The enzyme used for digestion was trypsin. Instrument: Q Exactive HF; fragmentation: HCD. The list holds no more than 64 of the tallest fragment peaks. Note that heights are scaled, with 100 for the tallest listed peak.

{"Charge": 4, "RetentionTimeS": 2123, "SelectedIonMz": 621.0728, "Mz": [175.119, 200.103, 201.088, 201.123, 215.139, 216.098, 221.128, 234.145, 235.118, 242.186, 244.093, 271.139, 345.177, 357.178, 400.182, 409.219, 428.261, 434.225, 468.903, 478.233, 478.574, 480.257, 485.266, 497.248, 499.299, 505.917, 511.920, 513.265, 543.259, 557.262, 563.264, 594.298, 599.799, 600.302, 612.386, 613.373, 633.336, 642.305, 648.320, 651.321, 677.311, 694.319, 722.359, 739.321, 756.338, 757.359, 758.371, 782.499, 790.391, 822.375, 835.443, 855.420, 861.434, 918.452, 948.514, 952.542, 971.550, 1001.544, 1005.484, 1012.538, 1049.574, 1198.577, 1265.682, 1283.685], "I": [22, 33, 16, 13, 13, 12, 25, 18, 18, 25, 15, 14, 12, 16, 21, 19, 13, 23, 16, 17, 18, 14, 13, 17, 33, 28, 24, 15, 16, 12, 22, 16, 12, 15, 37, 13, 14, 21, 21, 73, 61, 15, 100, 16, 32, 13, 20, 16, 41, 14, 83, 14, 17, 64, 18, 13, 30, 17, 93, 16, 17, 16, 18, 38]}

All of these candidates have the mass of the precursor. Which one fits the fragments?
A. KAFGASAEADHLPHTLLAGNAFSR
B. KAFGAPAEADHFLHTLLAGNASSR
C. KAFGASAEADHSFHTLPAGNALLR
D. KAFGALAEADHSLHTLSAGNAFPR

A: KAFGASAEADHLPHTLLAGNAFSR. Matched b and y fragment ions: 16 for A, 1 for B, 5 for C and 4 for D.

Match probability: 99%
Assigned peaks: y1 175.119, y3 409.219, y4 480.257, y5 594.298, y6 651.321, y7 722.359, y8 835.443, y10 1049.574, y12 1283.685, b7 633.336, b11^2+ 543.259, b12 1198.577, b12^2+ 599.799, b13^2+ 648.320, b14^3+ 478.233, b15^3+ 511.920, y12-H2O 1265.682, b15-H2O^2+ 758.371, internal-GAS 216.098, b12^2+ isotope 600.302